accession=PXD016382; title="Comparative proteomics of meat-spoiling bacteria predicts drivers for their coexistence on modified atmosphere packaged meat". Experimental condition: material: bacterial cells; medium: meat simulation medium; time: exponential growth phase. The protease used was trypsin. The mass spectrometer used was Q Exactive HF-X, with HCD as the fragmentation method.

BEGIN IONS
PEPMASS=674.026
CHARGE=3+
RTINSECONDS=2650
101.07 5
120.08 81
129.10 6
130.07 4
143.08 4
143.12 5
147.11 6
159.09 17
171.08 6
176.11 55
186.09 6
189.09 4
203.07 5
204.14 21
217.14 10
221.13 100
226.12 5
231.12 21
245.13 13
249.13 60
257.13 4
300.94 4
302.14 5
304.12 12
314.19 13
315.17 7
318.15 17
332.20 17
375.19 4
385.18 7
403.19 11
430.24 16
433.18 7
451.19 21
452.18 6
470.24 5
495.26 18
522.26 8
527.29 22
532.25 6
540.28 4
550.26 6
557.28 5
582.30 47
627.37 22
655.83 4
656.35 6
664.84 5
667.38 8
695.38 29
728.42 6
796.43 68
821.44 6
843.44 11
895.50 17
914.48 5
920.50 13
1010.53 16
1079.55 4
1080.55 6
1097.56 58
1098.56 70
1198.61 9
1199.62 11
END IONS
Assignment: AANVISHGAVWADTPANVAR
Conf.: 0.90
Lower-ranked matches: none
Formula: C88H138N28O27; Calculated mass: 2019.0286 Da; Share of listed intensity explained: 11%; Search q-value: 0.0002; From protein: 2-hydroxy-3-oxopropionate reductase (C122C_0047, A0A9Q3XSY8); Observed mass: 2019.056 Da
Fragment annotation: 143.08 = b(2) | 159.09 = W immonium | 257.13 = b(3) | 314.19 = y(6)^2 | 627.37 = y(6) | 728.42 = y(7) | 821.44 = b(9) | 843.44 = y(8) | 914.48 = y(9) | 920.50 = b(10) | 1199.62 = y(11)
Probable second peptide in the scan: FTSDVTLSYQGK/2 at m/z 673.34, with 147.11 = y(1) | 204.14 = y(2) | 249.13 = b(2) | 332.20 = y(3) | 451.19 = b(4) | 495.26 = y(4) | 550.26 = b(5) | 582.30 = y(5) | 695.38 = y(6) | 796.43 = y(7) | 895.50 = y(8) | 1010.53 = y(9) | 1097.56 = y(10) | 1198.61 = y(11)